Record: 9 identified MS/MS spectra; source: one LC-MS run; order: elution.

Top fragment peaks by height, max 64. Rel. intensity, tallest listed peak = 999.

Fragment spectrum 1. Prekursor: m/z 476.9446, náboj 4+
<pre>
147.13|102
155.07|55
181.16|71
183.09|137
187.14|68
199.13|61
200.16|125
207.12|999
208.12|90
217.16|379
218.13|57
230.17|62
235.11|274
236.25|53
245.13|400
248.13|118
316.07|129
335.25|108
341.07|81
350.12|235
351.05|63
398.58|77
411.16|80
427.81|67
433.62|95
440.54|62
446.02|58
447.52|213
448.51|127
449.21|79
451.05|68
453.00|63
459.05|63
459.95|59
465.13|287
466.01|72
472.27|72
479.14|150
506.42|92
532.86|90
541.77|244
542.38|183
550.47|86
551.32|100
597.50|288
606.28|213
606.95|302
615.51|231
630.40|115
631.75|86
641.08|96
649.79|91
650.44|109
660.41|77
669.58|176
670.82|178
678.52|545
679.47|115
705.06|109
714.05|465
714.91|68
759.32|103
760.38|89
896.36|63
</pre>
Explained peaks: 207.12 [a2], 678.52 [y13^2], 714.05 [y14^2], 217.16 [b2-H2O], 235.11 [b2], 541.77 [y10^2], 350.12 [b3], 606.28 [y11^2], 479.14 [b4], 248.13 [y2], 630.40 [y6], 335.25 [y3], 759.32 [y7], 147.13 [y1], 506.42 [y9^2], 649.79 [y12^2], 532.86 [y10-H2O^2], 472.27 [y4], 896.36 [y8], 351.05 [b3 isotope], 230.17 [y2-H2O]
Candidates, best first:
1. M(diox)ADEAGSEADHEGTHSTK, 85%
Neutral mass: 1903.749 Da

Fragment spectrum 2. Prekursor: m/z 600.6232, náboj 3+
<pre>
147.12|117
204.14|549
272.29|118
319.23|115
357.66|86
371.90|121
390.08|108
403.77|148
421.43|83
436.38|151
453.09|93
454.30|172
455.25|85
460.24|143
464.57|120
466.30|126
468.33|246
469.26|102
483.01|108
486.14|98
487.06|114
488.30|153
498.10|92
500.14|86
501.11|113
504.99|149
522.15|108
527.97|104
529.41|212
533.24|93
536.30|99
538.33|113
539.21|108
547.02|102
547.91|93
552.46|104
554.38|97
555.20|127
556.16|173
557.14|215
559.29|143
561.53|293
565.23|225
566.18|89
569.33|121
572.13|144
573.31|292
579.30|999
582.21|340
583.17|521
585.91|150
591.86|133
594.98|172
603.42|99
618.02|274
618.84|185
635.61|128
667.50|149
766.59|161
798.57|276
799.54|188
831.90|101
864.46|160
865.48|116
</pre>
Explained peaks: 204.14 [y2], 561.53 [b9^2], 798.57 [b13^2], 618.02 [b10^2], 468.33 [b7^2], 565.23 [y5], 864.46 [y8], 667.50 [b11^2], 466.30 [y4], 147.12 [y1], 319.23 [y3], 566.18 [y5 isotope]
Candidates, best first:
1. HVRM(ox)EHEGEIVFDGK with an M+1 precursor, 98%
Neutral mass: 1798.848 Da (M+1 peak)

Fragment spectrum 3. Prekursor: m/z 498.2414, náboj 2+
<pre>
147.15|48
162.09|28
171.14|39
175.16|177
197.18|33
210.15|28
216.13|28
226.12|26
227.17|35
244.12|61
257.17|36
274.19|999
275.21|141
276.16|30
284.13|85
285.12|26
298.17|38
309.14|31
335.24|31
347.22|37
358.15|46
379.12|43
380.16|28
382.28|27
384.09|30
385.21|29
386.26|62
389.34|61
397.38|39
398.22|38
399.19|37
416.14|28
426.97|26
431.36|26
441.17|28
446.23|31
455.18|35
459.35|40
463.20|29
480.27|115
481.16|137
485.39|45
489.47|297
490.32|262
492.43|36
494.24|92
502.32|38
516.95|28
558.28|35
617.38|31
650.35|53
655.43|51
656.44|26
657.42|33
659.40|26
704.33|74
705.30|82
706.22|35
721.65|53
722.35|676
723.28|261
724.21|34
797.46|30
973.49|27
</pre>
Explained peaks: 274.19 [y2], 722.35 [b6], 489.47 [prec-H2O^2], 723.28 [b6 isotope], 175.16 [y1], 494.24 [b4], 705.30 [b6-NH3], 704.33 [b6-H2O], 389.34 [y3], 485.39 [y4-NH3], 379.12 [b3], 502.32 [y4], 257.17 [y2-NH3], 706.22 [b6-NH3 isotope], 617.38 [y5]
Candidates, best first:
1. QIDDIDVR + a sodium ion in place of a proton (+21.982 Da) (site open), 90%
Neutral mass: 994.468 Da

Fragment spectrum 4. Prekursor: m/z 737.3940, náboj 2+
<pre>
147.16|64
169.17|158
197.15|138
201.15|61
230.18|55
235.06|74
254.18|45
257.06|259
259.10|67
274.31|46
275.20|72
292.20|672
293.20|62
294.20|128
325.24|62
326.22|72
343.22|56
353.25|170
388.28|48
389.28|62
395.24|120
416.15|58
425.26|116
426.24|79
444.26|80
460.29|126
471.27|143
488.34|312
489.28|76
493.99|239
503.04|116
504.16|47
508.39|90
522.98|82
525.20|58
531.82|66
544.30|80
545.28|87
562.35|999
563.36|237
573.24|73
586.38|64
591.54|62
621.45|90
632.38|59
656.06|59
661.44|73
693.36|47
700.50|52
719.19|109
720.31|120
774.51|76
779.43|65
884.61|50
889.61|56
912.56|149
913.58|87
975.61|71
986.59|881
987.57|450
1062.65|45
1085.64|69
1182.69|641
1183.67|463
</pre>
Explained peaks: 562.35 [y5], 986.59 [y9], 292.20 [b2], 1182.69 [y11], 1183.67 [y11 isotope], 987.57 [y9 isotope], 488.34 [b4], 493.99 [y9^2], 563.36 [y5 isotope], 912.56 [b8], 471.27 [b4-NH3], 294.20 [y2], 460.29 [a4], 913.58 [b8 isotope], 545.28 [y5-NH3], 544.30 [y5-H2O], 489.28 [b4 isotope], 774.51 [y7], 661.44 [y6], 275.20 [b2-NH3], 1085.64 [y10], 147.16 [y1], 389.28 [b3], 889.61 [y8], 700.50 [b6], 884.61 [a8], 274.31 [b2-H2O]
Candidates, best first:
1. M(diox)KPVPDLVPGNFK, 90%
Neutral mass: 1472.773 Da

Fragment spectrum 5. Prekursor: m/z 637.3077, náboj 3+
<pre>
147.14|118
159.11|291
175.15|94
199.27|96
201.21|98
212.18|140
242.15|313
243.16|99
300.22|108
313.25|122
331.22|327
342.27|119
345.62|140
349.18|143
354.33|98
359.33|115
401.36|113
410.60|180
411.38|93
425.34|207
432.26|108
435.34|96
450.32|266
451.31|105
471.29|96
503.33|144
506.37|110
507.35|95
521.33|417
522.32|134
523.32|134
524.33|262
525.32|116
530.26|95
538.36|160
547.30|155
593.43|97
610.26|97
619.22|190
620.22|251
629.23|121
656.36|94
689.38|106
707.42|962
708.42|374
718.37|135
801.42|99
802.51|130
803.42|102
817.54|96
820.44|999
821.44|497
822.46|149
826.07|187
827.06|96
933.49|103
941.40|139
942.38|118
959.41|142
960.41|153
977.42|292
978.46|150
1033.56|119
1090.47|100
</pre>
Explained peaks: 820.44 [y6], 707.42 [y5], 821.44 [y6 isotope], 521.33 [y4], 708.42 [y5 isotope], 331.22 [y2-H2O], 242.15 [b3-H2O], 977.42 [b10], 450.32 [y3], 826.07 [y14^2], 978.46 [b10 isotope], 503.33 [y4-H2O], 349.18 [y2], 959.41 [b10-H2O], 522.32 [y4 isotope], 147.14 [y1], 432.26 [y3-H2O], 689.38 [y5-H2O], 451.31 [y3 isotope], 933.49 [y7], 1090.47 [b11], 354.33 [y5^2], 610.26 [y10^2], 593.43 [b12-H2O^2], 471.29 [b5], 175.15 [y2^2]
Candidates, best first:
1. ASTPNGYDNGIIWATW(ox)K, 90%
Neutral mass: 1908.901 Da

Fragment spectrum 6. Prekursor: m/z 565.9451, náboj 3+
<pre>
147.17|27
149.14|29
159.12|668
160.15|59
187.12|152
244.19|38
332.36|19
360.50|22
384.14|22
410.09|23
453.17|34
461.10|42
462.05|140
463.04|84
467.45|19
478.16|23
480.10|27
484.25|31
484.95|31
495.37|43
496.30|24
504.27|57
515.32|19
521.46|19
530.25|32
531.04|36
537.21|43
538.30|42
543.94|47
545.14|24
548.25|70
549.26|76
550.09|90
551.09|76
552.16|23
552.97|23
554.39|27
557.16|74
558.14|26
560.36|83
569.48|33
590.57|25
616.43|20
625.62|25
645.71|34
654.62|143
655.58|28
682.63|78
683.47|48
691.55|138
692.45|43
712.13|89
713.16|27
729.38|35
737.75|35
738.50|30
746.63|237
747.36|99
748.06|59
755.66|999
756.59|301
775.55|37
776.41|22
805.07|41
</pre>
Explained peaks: 755.66 [y15^2], 159.12 [a2], 746.63 [y15-H2O^2], 187.12 [b2], 654.62 [y13^2], 712.13 [y14^2], 729.38 [y7], 147.17 [y1], 616.43 [y6]
Candidates, best first:
1. SVSDGIAALDLNAVANK, carrying a calcium ion in place of two protons (+37.947 Da) at an undetermined site, 90%
Neutral mass: 1694.813 Da

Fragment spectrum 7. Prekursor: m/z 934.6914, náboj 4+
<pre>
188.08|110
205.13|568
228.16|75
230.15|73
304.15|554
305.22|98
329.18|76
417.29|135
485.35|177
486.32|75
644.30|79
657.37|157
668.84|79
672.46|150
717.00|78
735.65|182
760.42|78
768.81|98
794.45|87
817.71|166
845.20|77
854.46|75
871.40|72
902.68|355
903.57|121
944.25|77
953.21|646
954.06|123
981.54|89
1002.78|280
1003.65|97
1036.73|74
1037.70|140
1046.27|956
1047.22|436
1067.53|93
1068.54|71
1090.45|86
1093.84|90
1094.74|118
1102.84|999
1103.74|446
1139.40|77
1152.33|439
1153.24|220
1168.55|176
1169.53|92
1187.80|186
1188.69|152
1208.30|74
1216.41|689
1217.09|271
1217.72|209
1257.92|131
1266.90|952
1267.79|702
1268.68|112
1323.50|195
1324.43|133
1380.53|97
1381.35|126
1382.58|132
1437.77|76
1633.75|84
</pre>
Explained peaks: 1102.84 [y20^2], 1046.27 [y19^2], 1266.90 [y24^2], 1216.41 [y23^2], 953.21 [y17^2], 205.13 [b2], 304.15 [b3], 1152.33 [y21^2], 902.68 [y16^2], 1002.78 [y18^2], 1323.50 [y25^2], 1187.80 [y22^2], 735.65 [y20^3], 485.35 [y3], 1168.55 [y10], 817.71 [y14^2], 657.37 [y5], 417.29 [b4], 1382.58 [y12], 188.08 [b2-NH3], 768.81 [y21^3], 1380.53 [y26^2], 1067.53 [y9], 1169.53 [y10 isotope], 794.45 [y6], 1090.45 [b10], 1633.75 [y14], 644.30 [b6-NH3], 668.84 [y18^3], 717.00 [b14^2], 760.42 [y13^2], 329.18 [y5^2], 486.32 [y3 isotope], 1068.54 [y9 isotope]
Candidates, best first:
1. GM(ox)VLDENSNNLTGAVISVTGINHDVTSGEHGDYFR with an M+1 precursor, 90%
2. GM(ox)VLDENSNNLTGAVISVTGIN(deam)HDVTSGEHGDYFR, 10%
Either deamidation, or the instrument picked a heavier isotope.
Neutral mass: 3734.736 Da (M+1 peak)

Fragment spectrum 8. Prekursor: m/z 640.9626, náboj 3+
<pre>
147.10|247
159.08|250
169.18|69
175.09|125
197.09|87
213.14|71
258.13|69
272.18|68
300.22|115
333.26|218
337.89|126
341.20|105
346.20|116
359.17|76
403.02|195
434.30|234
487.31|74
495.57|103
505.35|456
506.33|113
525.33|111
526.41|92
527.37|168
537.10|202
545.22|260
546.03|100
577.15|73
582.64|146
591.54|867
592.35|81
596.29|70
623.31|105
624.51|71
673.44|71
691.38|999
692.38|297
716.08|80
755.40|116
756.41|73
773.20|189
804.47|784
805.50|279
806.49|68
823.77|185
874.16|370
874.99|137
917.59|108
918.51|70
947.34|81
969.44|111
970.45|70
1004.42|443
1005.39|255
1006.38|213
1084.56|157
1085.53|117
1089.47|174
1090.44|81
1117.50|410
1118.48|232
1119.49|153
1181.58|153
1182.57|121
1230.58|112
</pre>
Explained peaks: 691.38 [y5], 804.47 [y6], 505.35 [y4], 1004.42 [b10], 1117.50 [b11], 874.16 [y15^2], 692.38 [y5 isotope], 805.50 [y6 isotope], 545.22 [y9^2], 1005.39 [b10 isotope], 159.08 [immonium W], 147.10 [y1 or a2], 434.30 [y3], 1118.48 [b11 isotope], 333.26 [y2], 403.02 [y6^2], 773.20 [y13^2], 823.77 [y14^2], 1089.47 [y9 or a11], 175.09 [b2], 346.20 [y5^2], 506.33 [y4 isotope], 1230.58 [b12], 917.59 [y7], 947.34 [b9], 716.08 [y12^2], 359.17 [b4-H2O], 487.31 [y4-H2O], 673.44 [y5-H2O], 918.51 [y7 isotope], 258.13 [b3-H2O]
Candidates, best first:
1. SSTTNGFDDGIIWATWK, carrying a sodium ion in place of a proton (+21.982 Da) at an undetermined site, 90%
Neutral mass: 1919.866 Da

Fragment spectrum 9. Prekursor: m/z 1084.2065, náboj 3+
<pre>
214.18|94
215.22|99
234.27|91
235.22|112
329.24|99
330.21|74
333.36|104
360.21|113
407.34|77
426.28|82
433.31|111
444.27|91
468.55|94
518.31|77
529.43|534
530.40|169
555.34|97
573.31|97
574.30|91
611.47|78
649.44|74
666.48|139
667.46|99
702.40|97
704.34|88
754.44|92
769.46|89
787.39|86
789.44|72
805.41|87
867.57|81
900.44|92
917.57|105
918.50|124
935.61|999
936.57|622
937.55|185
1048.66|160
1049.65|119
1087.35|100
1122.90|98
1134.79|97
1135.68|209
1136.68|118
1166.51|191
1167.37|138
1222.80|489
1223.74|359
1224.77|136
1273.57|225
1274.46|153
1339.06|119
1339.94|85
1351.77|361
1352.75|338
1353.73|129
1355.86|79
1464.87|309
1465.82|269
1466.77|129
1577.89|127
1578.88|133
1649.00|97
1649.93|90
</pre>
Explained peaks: 935.61 [y9], 936.57 [y9 isotope], 529.43 [y5], 1222.80 [y12 or y23^2], 1351.77 [y13], 1464.87 [y14], 1465.82 [y14 isotope], 1273.57 [y24^2], 1135.68 [y11], 1166.51 [y22^2], 530.40 [y5 isotope], 1048.66 [y10], 666.48 [y6], 1578.88 [y15 isotope], 1577.89 [y15], 918.50 [b9], 1339.06 [y25^2], 1049.65 [y10 isotope], 1136.68 [y11 isotope], 917.57 [y9-H2O], 333.36 [y3], 1087.35 [y20^2], 329.24 [b4], 1122.90 [y21^2], 573.31 [b6], 1649.00 [y16], 555.34 [b6-H2O], 214.18 [b3], 468.55 [y9^2], 900.44 [b9-H2O], 234.27 [y2], 444.27 [b5], 1649.93 [y16 isotope], 704.34 [b7], 805.41 [b8], 787.39 [b8-H2O], 426.28 [b5-H2O], 649.44 [y6-NH3], 789.44 [y15^2]
Candidates, best first:
1. GGVDDEMTLSAYITM(ox)ALLESSLPATHPVVSK with an M+2 precursor, 99%
Neutral mass: 3249.598 Da (M+2 peak)

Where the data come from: Conditions of this sample: material: plasma extracellular vesicles. Proteolytic enzyme: trypsin. The measurements used Orbitrap Fusion Lumos as the mass spectrometer and HCD for fragmentation. Fragment tolerance: 0.5 m/z.